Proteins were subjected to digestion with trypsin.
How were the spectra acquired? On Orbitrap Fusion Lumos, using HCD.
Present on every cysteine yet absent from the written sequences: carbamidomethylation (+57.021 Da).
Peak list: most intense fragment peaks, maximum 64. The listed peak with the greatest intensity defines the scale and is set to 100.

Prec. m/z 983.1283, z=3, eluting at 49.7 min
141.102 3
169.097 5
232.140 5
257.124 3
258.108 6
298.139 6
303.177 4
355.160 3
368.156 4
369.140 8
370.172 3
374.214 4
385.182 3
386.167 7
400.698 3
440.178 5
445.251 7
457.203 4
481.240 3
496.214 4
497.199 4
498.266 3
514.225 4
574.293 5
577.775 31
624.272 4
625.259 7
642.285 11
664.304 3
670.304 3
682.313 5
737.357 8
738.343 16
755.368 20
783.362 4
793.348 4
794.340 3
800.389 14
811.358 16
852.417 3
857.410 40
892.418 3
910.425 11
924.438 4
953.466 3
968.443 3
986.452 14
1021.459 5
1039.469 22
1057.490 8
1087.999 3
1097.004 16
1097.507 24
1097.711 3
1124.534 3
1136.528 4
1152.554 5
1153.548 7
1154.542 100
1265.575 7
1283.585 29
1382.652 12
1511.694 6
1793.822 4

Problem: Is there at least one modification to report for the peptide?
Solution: No.

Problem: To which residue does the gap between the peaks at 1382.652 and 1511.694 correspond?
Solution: It works out to 129.042, which fits glutamate (E) (residue mass 129.043).

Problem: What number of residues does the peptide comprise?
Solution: Peptide length = 30 residues.

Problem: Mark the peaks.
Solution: 232.140 -> y2, 303.177 -> y3, 374.214 -> y4, 445.251 -> y5, 574.293 -> y6, 800.389 -> y8, 400.698 -> y8^2, 857.410 -> y9, 986.452 -> y10, 1057.490 -> y11, 1154.542 -> y12, 577.775 -> y12^2, 1283.585 -> y13, 1382.652 -> y14, 1511.694 -> y15, 1097.004 -> y23^2, 1153.548 -> y24^2, 258.108 -> b2, 386.167 -> b3, 457.203 -> b4, 514.225 -> b5, 642.285 -> b6, 755.368 -> b7, 852.417 -> b8, 953.466 -> b9, 1124.534 -> b12, 1793.822 -> b18, 783.362 -> y8-NH3, 968.443 -> y10-H2O, 1136.528 -> y12-H2O, 1265.575 -> y13-H2O, 1087.999 -> y23-H2O^2, 368.156 -> b3-H2O, 369.140 -> b3-NH3, 440.178 -> b4-NH3, 496.214 -> b5-H2O, 497.199 -> b5-NH3, 624.272 -> b6-H2O, 625.259 -> b6-NH3, 737.357 -> b7-H2O, 738.343 -> b7-NH3, 141.102 -> internal-PA-CO, 169.097 -> internal-PA, 257.124 -> internal-QAG, 298.139 -> internal-EPA, 355.160 -> internal-PAEG, 370.172 -> internal-GPSQ, 385.182 -> internal-QAGQ, 670.304 -> internal-PSQEVE, 1097.507 -> y23^2 13C

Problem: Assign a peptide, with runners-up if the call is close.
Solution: QEQAGQLPTGGGPSQEVEPAEGPEEAAAGR
Chance of being right: 0.99
Other candidates: none

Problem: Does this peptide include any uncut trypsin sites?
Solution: No site was missed.